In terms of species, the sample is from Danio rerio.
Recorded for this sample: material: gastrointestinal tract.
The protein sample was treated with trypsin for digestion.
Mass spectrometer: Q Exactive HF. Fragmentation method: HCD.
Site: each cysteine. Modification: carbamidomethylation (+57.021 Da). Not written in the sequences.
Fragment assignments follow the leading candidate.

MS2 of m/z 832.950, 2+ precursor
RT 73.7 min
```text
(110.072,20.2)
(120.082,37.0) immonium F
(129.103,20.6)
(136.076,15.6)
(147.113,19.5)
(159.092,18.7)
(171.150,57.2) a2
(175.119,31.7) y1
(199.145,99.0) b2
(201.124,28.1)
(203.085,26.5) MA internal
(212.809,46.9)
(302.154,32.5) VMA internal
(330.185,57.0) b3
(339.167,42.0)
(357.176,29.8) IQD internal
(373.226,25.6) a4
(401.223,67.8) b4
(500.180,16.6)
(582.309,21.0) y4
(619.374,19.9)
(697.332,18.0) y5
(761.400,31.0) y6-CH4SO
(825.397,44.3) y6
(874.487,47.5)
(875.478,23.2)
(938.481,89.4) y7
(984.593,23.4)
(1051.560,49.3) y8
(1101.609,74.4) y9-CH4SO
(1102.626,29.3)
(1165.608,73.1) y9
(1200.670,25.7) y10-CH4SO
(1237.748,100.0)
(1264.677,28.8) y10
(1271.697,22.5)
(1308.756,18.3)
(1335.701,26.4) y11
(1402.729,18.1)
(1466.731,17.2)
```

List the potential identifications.
VVMAVNIIQDM(ox)LFR [confident]

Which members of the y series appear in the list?
y1, y4, y5, y6, y7, y8, y9, y10 and y11.

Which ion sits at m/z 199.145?
The annotation at m/z 199.145 is b2, which stands for the first 2 residues (VV), charge 1+.

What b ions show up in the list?
b2, b3 and b4.